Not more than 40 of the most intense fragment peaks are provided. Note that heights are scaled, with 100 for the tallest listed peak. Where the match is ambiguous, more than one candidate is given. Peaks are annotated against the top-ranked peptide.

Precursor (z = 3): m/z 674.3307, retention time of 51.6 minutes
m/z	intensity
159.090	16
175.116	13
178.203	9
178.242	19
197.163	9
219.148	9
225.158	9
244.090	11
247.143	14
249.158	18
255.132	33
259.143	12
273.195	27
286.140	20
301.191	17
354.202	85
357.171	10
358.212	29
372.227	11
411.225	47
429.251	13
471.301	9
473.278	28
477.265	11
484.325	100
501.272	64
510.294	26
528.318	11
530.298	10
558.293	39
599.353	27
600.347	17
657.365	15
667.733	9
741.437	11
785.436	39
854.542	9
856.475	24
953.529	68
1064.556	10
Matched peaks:
175.12,y(1)
484.33,y(4)
599.35,y(5)
785.44,y(6)
856.48,y(7)
953.53,y(8)
477.27,y(8)(2+)
1064.56,y(9)-18
259.14,b(2)-18
249.16,a(2)
159.09,imm W
Shortlist:
1. IYSFNEANEPAWDPVLR - probable
PTMs: none
Formula: C93H133N23O28
Theoretical neutral mass: 2019.9690 Da
Share of listed intensity explained: 35%
Backbone bonds with an ion: 6 of 16
Source protein: Uncharacterized protein (I4F81_003392, A0ACC3BS32)
Residues: 261-277
Measured neutral mass: 2019.970 Da

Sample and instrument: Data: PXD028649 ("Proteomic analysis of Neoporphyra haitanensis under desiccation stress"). Source species: Pyropia haitanensis. The sample: material: thalli; treatment: desiccation to 5% relative water content. Digested with trypsin. These are HCD spectra acquired on Orbitrap Fusion Lumos.